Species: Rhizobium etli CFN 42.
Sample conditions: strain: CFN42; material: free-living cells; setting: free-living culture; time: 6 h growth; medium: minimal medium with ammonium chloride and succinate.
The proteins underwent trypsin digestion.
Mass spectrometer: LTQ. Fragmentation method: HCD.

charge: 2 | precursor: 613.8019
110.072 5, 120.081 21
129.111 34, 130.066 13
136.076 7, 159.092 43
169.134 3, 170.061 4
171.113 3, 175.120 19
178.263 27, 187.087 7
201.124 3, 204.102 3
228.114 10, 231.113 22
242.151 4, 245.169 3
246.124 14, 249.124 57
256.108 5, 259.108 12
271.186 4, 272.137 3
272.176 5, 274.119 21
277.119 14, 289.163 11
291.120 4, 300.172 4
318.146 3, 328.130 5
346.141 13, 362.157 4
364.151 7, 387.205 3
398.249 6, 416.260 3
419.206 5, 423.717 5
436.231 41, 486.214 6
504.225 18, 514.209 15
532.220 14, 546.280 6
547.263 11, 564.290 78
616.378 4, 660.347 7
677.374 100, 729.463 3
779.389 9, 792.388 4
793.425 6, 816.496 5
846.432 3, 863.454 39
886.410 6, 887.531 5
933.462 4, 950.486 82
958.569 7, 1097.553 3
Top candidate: EFSWLQFNR (99%)
PTMs: none
Formula: C58H79N15O15
Monoisotopic mass: 1225.5880 Da
Mass error: +1.0 ppm
Intensity explained: 72%
Bonds covered: 8 of 8
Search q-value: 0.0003
Source protein: Polyphosphate kinase (ppk, Q2KA42)
Position in protein: 36-44
Precursor neutral mass: 1225.589 Da
Order taken from the database: none
Annotation:
y5: 677.374
y7: 950.486
y4: 564.290
a2: 249.124
imm. W: 159.092
y3: 436.231
y6: 863.454
imm. F: 120.081
internal SW: 274.119
y1: 175.120
internal SW-CO: 246.124
b2: 277.119
b4-H2O: 532.220
b3-H2O: 346.141
b2-H2O: 259.108
y2: 289.163
y4-NH3: 547.263
y5-NH3: 660.347
b3: 364.151
y4-H2O: 546.280
internal WL-CO: 272.176
internal SW-H2O: 256.108
y6-NH3^2+: 423.717
y3-NH3: 419.206
internal LQ: 242.151
internal WL: 300.172
y7-NH3: 933.462
y6-NH3: 846.432
y2-NH3: 272.137
internal SWL: 387.205
y8: 1097.553